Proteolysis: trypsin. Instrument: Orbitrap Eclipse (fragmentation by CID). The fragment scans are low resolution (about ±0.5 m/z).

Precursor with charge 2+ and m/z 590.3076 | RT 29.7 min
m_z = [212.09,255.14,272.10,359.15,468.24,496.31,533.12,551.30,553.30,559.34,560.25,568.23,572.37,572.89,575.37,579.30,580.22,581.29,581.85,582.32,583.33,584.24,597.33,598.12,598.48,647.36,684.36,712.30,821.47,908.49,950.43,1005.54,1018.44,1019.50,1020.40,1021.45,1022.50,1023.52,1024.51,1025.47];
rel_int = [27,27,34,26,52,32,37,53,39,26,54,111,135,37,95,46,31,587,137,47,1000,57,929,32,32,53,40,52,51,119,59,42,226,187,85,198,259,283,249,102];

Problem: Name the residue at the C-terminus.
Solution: The residue is arginine (R).

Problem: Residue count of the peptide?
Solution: 7 amino acid residues.

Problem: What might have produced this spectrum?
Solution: {"[+304.2071]-YDTHSPR": 0.99}

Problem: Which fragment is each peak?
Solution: b_2 = 583.33, y_5 = 597.33, prec-H2O++ = 581.29, b_5 = 908.49, b_2 isotope = 584.24, y_6 = 712.30, b_1 = 468.24, b_4 = 821.47, y_5-H2O = 579.30, b_6 = 1005.54, b_3 = 684.36, y_2 = 272.10, y_4 = 496.31, y_2-NH3 = 255.14, y_3 = 359.15

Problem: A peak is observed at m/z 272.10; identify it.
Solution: Peak at m/z 272.10, assigned y_2: the last 2 residues (PR), charge 1+.